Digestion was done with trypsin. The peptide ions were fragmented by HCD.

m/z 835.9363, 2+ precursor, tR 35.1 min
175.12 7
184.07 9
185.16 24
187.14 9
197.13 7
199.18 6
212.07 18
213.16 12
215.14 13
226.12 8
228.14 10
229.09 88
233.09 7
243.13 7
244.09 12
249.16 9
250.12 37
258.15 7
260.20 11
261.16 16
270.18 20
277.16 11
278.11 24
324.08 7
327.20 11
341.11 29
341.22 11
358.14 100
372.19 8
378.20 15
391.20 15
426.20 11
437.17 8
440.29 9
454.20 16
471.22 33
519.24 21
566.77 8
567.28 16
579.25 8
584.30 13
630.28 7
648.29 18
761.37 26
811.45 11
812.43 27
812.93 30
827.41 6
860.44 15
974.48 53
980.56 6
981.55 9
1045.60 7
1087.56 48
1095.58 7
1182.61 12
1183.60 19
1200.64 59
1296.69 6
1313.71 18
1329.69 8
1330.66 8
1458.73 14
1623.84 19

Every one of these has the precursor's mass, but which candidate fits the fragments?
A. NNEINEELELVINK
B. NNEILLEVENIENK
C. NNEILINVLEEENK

NNEILINVLEEENK, labeled C. Matching b and y ions: 6 for A, 9 for B and 13 for C.

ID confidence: very strong
Annotation: internal-VL-CO at 185.16, b2-NH3 at 212.07, internal-VL at 213.16, internal-EI-CO at 215.14, internal-IN at 228.14, b2 at 229.09, internal-EI at 243.13, internal-NE at 244.09, y2 at 261.16, internal-INV at 327.20, b3-NH3 at 341.11, internal-LIN at 341.22, b3 at 358.14, y3-H2O at 372.19, internal-LINV at 440.29, b4-NH3 at 454.20, b4 at 471.22, y4 at 519.24, b5-NH3 at 567.28, b5 at 584.30, y5-H2O at 630.28, y5 at 648.29, y6 at 761.37, y7 at 860.44, y8 at 974.48, y9 at 1087.56, y10 at 1200.64, y11-NH3 at 1296.69, y11 at 1313.71